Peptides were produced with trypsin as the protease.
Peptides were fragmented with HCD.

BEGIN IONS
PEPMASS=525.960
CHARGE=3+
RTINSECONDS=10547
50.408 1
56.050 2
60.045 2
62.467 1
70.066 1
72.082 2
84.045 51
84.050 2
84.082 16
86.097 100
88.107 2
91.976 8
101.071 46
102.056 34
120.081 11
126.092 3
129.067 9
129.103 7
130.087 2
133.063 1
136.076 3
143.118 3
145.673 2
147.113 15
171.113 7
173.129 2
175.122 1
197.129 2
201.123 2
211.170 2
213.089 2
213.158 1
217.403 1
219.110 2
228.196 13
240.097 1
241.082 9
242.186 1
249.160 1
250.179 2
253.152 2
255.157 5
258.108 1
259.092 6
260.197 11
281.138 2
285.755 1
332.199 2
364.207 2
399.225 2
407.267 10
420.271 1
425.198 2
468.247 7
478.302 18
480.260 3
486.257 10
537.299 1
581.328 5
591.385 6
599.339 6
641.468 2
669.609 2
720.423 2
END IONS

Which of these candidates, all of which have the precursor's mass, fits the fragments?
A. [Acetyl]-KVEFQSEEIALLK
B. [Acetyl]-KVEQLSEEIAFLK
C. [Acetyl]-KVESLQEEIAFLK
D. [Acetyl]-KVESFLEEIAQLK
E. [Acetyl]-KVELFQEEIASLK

Answer: C
b and y ions matched to peaks: 4 for A, 9 for B, 11 for C, 5 for D and 4 for E.

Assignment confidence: confident, 99%
Peaks accounted for: 60.045 Imm-S | 72.082 Imm-V | 84.045 Imm-E-H2O | 84.082 Imm-K-NH3 | 86.097 Imm-L/I | 101.071 Imm-Q | 102.056 Imm-E | 120.081 Imm-F | 129.103 y1-H2O | 130.087 y1-NH3 | 143.118 a1 | 147.113 y1 | 171.113 b1 | 173.129 internal SL-CO | 201.123 internal SL | 240.097 internal QE-H2O | 241.082 internal EE-H2O | 242.186 a2 | 253.152 b2-NH3 | 258.108 internal QE | 259.092 internal EE | 260.197 y2 | 332.199 internal IAF | 364.207 b6++ | 399.225 b3 | 407.267 y3 | 468.247 b4-H2O | 478.302 y4 | 480.260 y8-H2O++ | 486.257 b4 | 537.299 y9-NH3++ | 581.328 b5-H2O | 591.385 y5 | 599.339 b5 | 720.423 y6